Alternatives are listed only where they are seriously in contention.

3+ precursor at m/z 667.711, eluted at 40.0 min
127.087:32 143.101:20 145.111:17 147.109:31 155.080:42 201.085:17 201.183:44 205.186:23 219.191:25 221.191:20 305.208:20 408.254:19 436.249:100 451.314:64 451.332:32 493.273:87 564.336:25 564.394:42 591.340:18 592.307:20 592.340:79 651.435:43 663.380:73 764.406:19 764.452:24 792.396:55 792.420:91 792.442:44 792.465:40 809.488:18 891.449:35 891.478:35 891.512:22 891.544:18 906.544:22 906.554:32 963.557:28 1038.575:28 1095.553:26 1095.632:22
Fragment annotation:
451.314 → y1 +K[iTRAQ8plex]
564.394 → y2 +L
651.435 → y3 +S
809.488 → y5 +GT
906.554 → y6 +P
963.557 → y7 +G
436.249 → b1 +[iTRAQ8plex]-M
493.273 → b2 +G
592.340 → b3 +V
663.380 → b4 +A
792.420 → b5 +E
891.478 → b6 +V
1038.575 → b7 +F
1095.553 → b8 +G
792.465 → y5-NH3
408.254 → a1
564.336 → a3
127.087 → int(GP-CO)
155.080 → int(GP)
201.085 → int(AE)
305.208 → tag ion
Top hit: [iTRAQ8plex]-MGVAEVFGPGTSLK[iTRAQ8plex]
Confidence: 99%
Calculated mass: 2000.1226 Da; Intensity explained: 65%; Bonds covered: 12 of 13; Protein match: Methylmalonyl-CoA mutase (TEU_10380, A0A097QW60); Protein's organism: Thermococcus eurythermalis; Measured neutral mass: 2000.111 Da

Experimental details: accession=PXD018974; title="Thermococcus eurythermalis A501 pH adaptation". Taxon: Thermococcus eurythermalis. The proteome of the piezophilic hyperthermophilic archaeon Thermococcus eurythermalis A501 was profiled to study cross-stress adaptation. This dataset covers pH adaptation: cells grown at low pH (pH 4) or high pH (pH 9), compared with optimal conditions (85°C, pH 7, 2.3% NaCl), with four replicate cultures per condition quantified by 8-plex iTRAQ. Conditions of this sample: strain: A501; material: cells; medium: Thermococcales rich medium; time: mid-exponential phase; mixed conditions: pH 4, pH 7 (control), pH 9; genome: CP008887-CP008888. Proteins were digested with trypsin. Instrument = TripleTOF 5600.